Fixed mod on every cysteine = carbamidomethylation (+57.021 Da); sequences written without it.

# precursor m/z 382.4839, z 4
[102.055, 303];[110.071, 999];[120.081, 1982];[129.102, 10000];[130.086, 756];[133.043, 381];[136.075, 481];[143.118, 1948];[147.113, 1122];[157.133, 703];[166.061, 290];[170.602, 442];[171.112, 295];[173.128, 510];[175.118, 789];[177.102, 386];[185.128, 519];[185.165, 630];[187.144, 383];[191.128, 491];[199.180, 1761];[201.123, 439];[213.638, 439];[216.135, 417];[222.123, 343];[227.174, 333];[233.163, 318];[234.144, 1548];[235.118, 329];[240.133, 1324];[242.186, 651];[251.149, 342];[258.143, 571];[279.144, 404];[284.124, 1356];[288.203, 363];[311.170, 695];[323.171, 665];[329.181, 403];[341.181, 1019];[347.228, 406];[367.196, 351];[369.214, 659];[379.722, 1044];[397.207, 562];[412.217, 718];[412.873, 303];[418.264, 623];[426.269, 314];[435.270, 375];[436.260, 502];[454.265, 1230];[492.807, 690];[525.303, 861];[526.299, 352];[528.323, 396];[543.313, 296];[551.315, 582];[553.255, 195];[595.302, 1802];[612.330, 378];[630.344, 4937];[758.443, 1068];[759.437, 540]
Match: EKTLALIKPDAISK
Estimated confidence: near certain
Molecular formula: C69H123N17O21
Calculated mass: 1525.9079 Da
Mass error: -0.9 ppm
Bond coverage: 10 of 13
Protein match: Nucleoside diphosphate kinase homolog 7 (NME7, Q9Y5B8)
Protein positions: 92-105
Taxon: Homo sapiens
Precursor neutral mass: 1525.906 Da
Interpreted peaks:
m/z 102.055: a1
m/z 129.102: y1-H2O
m/z 130.086: y1-NH3
m/z 147.113: y1
m/z 201.123: y4-NH3²⁺
m/z 216.135: y2-H2O
m/z 234.144: y2
m/z 240.133: b2-H2O
m/z 258.143: b2
m/z 284.124: internal-PDA
m/z 341.181: b3-H2O
m/z 347.228: y3
m/z 379.722: y7²⁺
m/z 397.207: internal-PDAI
m/z 412.217: internal-KPDA
m/z 418.264: y4
m/z 436.260: y8²⁺
m/z 454.265: b4-H2O
m/z 492.807: y9²⁺
m/z 525.303: b5-H2O
m/z 528.323: y10²⁺
m/z 543.313: b5
m/z 612.330: y6-H2O
m/z 630.344: y6
m/z 758.443: y7

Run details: Sample species: Homo sapiens. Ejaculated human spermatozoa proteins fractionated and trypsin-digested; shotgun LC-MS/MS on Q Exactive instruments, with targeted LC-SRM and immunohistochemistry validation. Sample details: material: ejaculated spermatozoa. For digestion, trypsin was used. The fragmentation method was HCD.